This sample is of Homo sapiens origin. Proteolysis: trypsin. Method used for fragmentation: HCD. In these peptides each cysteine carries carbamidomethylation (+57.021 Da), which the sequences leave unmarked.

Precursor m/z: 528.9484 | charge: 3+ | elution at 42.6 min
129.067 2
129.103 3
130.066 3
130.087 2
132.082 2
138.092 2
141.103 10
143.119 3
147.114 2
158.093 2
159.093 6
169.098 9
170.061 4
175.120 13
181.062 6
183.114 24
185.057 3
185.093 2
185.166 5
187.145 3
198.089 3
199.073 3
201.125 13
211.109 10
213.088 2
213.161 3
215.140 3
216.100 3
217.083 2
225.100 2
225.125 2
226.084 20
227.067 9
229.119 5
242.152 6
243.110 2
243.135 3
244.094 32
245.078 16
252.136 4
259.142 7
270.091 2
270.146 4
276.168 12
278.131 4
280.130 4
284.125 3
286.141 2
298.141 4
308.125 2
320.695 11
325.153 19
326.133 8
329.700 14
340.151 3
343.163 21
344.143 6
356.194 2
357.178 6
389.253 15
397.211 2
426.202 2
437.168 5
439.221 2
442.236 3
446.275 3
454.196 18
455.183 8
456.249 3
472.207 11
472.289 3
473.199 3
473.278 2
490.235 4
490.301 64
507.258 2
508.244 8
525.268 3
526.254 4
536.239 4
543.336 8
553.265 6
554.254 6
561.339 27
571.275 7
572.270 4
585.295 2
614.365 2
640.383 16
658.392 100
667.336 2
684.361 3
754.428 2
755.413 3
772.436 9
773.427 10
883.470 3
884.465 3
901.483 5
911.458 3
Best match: EVNEVIQ[Deamidated]NPATITR 80%; else EVNEVIQN[Deamidated]PATITR 20%
The peaks do not settle the modification site.
From protein: E3 ubiquitin-protein ligase ARIH1 (ARIH1, Q9Y4X5); Position in protein: 119-132; Taxon: Homo sapiens; Observed mass: 1583.823 Da
Fragment matches, taking the likeliest candidate:
m/z 141.103: PA-CO internal
m/z 158.093: y1-NH3
m/z 169.098: PA internal
m/z 175.120: y1
m/z 185.166: VI-CO internal
m/z 187.145: TI-CO internal
m/z 201.125: a2
m/z 211.109: b2-H2O
m/z 213.161: VI internal
m/z 215.140: TI internal
m/z 216.100: NE-CO internal
m/z 226.084: NE-H2O internal
m/z 229.119: b2
m/z 243.135: IQ[Deamidated] internal
m/z 244.094: NE internal
m/z 252.136: PAT-H2O internal
m/z 259.142: y2-NH3
m/z 270.146: PAT internal
m/z 276.168: y2
m/z 320.695: y6-H2O++
m/z 325.153: b3-H2O
m/z 326.133: b3-NH3
m/z 329.700: y6++
m/z 343.163: b3
m/z 357.178: IQ[Deamidated]N internal
m/z 389.253: y3
m/z 442.236: y8-H2O++
m/z 454.196: b4-H2O
m/z 455.183: b4-NH3
m/z 456.249: NEVI internal
m/z 472.207: b4
m/z 472.289: y4-H2O
m/z 473.278: y4-NH3
m/z 490.301: y4
m/z 553.265: b5-H2O
m/z 554.254: b5-NH3
m/z 561.339: y5
m/z 571.275: b5
m/z 640.383: y6-H2O
m/z 658.392: y6
m/z 667.336: b6-NH3
m/z 684.361: b6
m/z 754.428: y7-H2O
m/z 755.413: y7-NH3
m/z 772.436: y7
m/z 883.470: y8-H2O
m/z 901.483: y8